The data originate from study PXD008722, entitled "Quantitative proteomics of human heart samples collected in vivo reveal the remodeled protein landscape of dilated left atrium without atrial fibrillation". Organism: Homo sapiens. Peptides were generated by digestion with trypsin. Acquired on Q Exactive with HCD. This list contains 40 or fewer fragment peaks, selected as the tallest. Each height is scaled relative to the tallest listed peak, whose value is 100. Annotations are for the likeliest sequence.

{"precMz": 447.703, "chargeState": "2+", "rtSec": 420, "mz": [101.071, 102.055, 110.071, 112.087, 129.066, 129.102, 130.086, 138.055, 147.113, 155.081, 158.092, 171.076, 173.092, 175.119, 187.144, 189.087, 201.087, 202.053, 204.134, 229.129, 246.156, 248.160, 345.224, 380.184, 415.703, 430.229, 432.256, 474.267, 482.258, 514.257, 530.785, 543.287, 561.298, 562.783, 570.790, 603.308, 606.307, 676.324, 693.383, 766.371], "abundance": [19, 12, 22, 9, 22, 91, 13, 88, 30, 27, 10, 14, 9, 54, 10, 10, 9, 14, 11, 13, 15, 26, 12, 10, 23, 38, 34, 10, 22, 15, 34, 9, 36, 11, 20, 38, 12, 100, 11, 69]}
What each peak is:
- y6, 676.32
- y1, 175.12
- y5, 561.30
- y4, 432.26
- b2-CH4SO, 155.08
- prec-CH4SO++, 415.70
- y2, 246.16
- y2-NH3, 229.13
- y3, 345.22
- imm. E, 102.06
- y1-NH3, 158.09
- imm. R-NH3, 112.09
- y5-H2O, 543.29
First choice: AM[Oxidation]DESVAR - firm
Mods: oxidation on M2
Calculated mass: 893.3913 Da
Share of listed intensity explained: 34%
Bond coverage: 6 of 7
Source protein: Retinol dehydrogenase 14 (RDH14, Q9HBH5)
Neutral mass: 893.391 Da
Residues whose order the peaks leave open: A1-M2